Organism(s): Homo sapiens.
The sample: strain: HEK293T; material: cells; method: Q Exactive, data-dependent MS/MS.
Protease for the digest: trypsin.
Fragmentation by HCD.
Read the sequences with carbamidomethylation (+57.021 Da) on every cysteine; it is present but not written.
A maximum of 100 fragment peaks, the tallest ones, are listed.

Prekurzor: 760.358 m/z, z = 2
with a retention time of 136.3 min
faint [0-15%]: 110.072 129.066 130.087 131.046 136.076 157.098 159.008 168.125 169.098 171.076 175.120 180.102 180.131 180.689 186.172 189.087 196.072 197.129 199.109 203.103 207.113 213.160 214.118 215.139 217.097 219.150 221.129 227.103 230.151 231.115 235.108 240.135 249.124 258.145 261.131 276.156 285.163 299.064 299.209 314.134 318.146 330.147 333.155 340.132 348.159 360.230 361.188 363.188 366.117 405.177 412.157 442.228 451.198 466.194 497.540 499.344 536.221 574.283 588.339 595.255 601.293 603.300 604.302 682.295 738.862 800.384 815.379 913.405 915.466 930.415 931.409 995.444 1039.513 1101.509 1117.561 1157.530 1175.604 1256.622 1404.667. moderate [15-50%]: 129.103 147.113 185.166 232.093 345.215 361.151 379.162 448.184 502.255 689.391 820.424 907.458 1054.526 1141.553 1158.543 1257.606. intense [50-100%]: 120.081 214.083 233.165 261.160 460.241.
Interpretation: [Carbamyl]-STFSFSMTKPSEK
Probability: 0.99
Modifications: carbamylation on the N-terminus; Formula: C66H102N16O23S; Calculated mass: 1518.7024 Da; Explained intensity: 56%; Cleavages seen: 12 of 12; Protein's organism: Homo sapiens; Order taken from the database: none
Annotation:
- 120.081: immonium F
- 129.103: y1-H2O
- 130.087: y1-NH3
- 131.046: b1
- 147.113: y1
- 207.113: int FS-CO
- 214.083: b2-H2O
- 217.097: int FS-H2O
- 221.129: int TF-CO
- 230.151: int TK
- 231.115: int TF-H2O
- 232.093: b2
- 235.108: int FS
- 249.124: int TF
- 258.145: y2-H2O
- 276.156: y2
- 314.134: int PSE
- 361.151: b3-H2O
- 361.188: int MTK
- 363.188: y3
- 379.162: b3
- 442.228: y4-H2O
- 448.184: b4-H2O
- 460.241: y4
- 466.194: b4
- 588.339: y5
- 595.255: b5-H2O
- 689.391: y6
- 820.424: y7
- 907.458: y8
- 1054.526: y9
- 1141.553: y10
- 1157.530: b10